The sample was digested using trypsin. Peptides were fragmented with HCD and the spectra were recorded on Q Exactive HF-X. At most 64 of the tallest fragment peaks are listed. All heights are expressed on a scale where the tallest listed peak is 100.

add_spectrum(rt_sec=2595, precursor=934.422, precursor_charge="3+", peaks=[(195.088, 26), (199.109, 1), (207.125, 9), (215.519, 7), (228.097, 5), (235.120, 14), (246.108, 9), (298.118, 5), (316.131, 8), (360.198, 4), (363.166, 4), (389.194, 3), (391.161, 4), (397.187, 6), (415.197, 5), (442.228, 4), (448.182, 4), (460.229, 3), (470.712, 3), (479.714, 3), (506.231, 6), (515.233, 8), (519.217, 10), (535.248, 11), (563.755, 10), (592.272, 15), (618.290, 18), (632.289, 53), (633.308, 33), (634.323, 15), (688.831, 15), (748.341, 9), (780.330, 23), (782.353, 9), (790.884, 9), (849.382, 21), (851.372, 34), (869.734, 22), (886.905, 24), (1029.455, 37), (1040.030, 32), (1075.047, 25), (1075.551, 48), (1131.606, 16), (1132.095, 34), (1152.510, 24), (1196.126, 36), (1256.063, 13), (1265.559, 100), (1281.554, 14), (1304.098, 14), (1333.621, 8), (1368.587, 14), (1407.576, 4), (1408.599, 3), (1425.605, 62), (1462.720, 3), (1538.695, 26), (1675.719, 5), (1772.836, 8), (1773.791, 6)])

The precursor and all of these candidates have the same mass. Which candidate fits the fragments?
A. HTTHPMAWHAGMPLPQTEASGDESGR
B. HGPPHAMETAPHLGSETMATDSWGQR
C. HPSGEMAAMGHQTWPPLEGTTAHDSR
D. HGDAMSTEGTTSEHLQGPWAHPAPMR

B, that is, HGPPHAMETAPHLGSETMATDSWGQR. Matching b and y ions: 0 for A, 19 for B, 2 for C and 2 for D.

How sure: secure, 99%
Matched peaks:
195.088  b(2)
207.125  internal-PH-CO
235.120  internal-PH
360.198  y(3)
389.194  b(4)
470.712  b(9)-H2O^2
479.714  b(9)^2
506.231  b(10)-H2O^2
515.233  b(10)^2
563.755  b(11)^2
632.289  b(12)^2
633.308  y(5)
688.831  b(13)^2
748.341  y(6)
849.382  y(7)
869.734  y(24)^3
886.905  y(16)^2
1029.455  b(10)
1152.510  y(10)
1281.554  y(11)
1304.098  y(24)^2
1368.587  y(12)
1425.605  y(13)
1538.695  y(14)